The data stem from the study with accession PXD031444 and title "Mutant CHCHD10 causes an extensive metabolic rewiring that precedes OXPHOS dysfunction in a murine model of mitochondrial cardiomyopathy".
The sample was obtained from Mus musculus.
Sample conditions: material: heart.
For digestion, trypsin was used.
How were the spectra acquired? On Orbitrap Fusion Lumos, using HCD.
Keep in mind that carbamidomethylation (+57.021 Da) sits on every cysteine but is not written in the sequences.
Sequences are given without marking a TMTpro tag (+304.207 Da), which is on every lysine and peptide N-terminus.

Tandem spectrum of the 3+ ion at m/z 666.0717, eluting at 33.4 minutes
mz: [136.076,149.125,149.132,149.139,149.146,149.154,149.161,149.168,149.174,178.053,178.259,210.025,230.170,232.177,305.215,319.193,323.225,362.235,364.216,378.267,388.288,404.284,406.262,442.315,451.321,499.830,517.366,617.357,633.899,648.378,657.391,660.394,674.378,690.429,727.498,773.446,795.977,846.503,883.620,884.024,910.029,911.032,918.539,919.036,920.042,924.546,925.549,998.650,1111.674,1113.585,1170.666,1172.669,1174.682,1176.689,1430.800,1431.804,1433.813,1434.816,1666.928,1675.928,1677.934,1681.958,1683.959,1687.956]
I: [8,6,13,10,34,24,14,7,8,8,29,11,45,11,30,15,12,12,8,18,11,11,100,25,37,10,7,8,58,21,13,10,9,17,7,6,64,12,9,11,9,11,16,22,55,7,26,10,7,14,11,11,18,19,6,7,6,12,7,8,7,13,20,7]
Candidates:
- TPNGPNIDKK [0.99]
Modified residues: only the fixed ones; Molecular formula: C70[13C]21H153N17[15N]6O25; Explained intensity: 33%; Bond coverage: 6 of 9; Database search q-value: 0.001; Organism: Mus musculus; Order not shown by the fragments: P2-N3, P5-I7
Assigned peaks: cleaved tag 305.22 | a1 378.27 | b1 406.26 | y2^2+ 442.32 | y1 451.32 | y3^2+ 499.83 | b3 617.36 | prec-NH3^3+ 660.39 | b4 674.38 | y7^2+ 690.43 | b9^2+ 773.45 | y9^2+ 795.98 | y2 883.62 | y3 998.65 | b8 1113.59